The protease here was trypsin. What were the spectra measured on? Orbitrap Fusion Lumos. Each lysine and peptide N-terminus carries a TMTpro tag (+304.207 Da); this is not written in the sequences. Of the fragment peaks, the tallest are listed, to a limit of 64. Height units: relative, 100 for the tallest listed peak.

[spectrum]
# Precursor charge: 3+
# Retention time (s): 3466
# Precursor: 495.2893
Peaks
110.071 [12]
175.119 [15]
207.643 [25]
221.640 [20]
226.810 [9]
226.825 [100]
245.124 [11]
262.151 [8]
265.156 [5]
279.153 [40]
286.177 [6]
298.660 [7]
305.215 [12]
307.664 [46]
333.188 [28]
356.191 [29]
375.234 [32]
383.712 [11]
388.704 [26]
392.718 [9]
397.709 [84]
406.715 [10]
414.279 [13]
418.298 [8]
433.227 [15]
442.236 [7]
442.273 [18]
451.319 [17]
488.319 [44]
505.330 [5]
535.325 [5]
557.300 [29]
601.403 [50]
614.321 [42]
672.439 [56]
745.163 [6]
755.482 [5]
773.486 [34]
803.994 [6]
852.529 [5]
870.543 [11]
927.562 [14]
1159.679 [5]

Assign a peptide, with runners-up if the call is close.
HN(deam)GPTALILSR, probability 99%

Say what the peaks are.
b5-H2O++ (397.709); y6 (672.439); y5 (601.403); b3++ (307.664); y4 (488.319); b3 (614.321); b2++ (279.153); y7 (773.486); y3 (375.234); b2 (557.300); b4++ (356.191); b1++ (221.640); b1 (442.273); b6-H2O++ (433.227); y1 (175.119); y9 (927.562); a1 (414.279); cleaved tag (305.215); immonium H (110.071); y8 (870.543); y2-NH3 (245.124); b5++ (406.715); y2 (262.151); b6++ (442.236); b3-H2O++ (298.660); TAL internal (286.177); y7-H2O (755.482); y8-H2O (852.529)

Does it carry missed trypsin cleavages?
None.

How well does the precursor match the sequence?
Calculation gives m/z 495.2899, hence an error of -1.2 ppm.

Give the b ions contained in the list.
b1, b2, b3, b4, b5 and b6.